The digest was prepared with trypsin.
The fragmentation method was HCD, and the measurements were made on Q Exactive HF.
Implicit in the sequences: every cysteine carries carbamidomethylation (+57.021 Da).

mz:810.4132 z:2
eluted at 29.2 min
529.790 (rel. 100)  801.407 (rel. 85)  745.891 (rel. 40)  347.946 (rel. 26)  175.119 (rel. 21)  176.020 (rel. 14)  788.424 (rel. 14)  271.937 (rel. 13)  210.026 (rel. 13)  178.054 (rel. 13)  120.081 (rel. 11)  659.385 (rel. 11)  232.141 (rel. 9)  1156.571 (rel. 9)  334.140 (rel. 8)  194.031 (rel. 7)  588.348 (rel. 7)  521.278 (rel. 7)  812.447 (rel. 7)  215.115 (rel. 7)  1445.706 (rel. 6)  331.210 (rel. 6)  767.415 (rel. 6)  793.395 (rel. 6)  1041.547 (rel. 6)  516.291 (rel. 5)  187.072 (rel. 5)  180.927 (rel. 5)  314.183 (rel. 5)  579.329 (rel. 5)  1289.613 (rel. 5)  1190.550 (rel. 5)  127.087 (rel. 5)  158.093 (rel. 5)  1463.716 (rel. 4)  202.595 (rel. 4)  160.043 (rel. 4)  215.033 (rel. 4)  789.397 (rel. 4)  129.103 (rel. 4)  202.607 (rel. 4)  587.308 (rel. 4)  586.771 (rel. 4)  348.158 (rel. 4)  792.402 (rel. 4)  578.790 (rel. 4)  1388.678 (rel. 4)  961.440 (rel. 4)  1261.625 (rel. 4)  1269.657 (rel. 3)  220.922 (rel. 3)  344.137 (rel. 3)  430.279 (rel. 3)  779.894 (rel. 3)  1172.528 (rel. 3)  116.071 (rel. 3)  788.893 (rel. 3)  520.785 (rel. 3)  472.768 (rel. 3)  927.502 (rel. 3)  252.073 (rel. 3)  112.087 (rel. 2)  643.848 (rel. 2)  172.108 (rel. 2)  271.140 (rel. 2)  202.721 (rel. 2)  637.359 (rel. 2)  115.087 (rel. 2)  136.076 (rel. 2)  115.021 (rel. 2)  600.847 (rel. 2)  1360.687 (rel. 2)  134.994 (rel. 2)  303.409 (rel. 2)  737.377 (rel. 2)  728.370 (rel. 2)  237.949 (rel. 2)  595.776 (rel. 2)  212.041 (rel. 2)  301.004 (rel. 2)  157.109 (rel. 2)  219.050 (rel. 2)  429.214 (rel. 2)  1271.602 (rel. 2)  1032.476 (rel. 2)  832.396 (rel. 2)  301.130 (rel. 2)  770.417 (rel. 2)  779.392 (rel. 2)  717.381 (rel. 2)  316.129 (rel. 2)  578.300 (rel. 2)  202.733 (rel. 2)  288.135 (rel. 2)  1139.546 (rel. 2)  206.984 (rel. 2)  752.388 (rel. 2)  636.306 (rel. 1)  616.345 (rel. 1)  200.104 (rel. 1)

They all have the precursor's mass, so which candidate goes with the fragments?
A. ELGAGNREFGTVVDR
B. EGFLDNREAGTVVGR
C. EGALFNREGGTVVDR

(B)
Matched b and y ions by option: 3 for A, 23 for B and 5 for C.

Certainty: 0.99
What each peak is: 175.119 -> y1, 232.141 -> y2, 331.210 -> y3, 430.279 -> y4, 588.348 -> y6, 659.385 -> y7, 788.424 -> y8, 472.768 -> y9(2+), 529.790 -> y10(2+), 587.308 -> y11(2+), 643.848 -> y12(2+), 717.381 -> y13(2+), 745.891 -> y14(2+), 187.072 -> b2, 334.140 -> b3, 832.396 -> b7, 961.440 -> b8, 1032.476 -> b9, 1190.550 -> b11, 595.776 -> b11(2+), 1289.613 -> b12, 1388.678 -> b13, 1445.706 -> b14, 157.109 -> y1-H2O, 158.093 -> y1-NH3, 215.115 -> y2-NH3, 314.183 -> y3-NH3, 770.417 -> y8-H2O, 927.502 -> y9-NH3, 1041.547 -> y10-NH3, 520.785 -> y10-H2O(2+), 521.278 -> y10-NH3(2+), 1156.571 -> y11-NH3, 578.300 -> y11-H2O(2+), 578.790 -> y11-NH3(2+), 1269.657 -> y12-NH3, 737.377 -> y14-NH3(2+), 316.129 -> b3-H2O, 429.214 -> b4-H2O, 1172.528 -> b11-H2O, 586.771 -> b11-H2O(2+), 1271.602 -> b12-H2O, 636.306 -> b12-H2O(2+), 1261.625 -> a12, 1360.687 -> a13, 801.407 -> prec-H2O(2+), 112.087 -> immonium R-NH3, 120.081 -> immonium F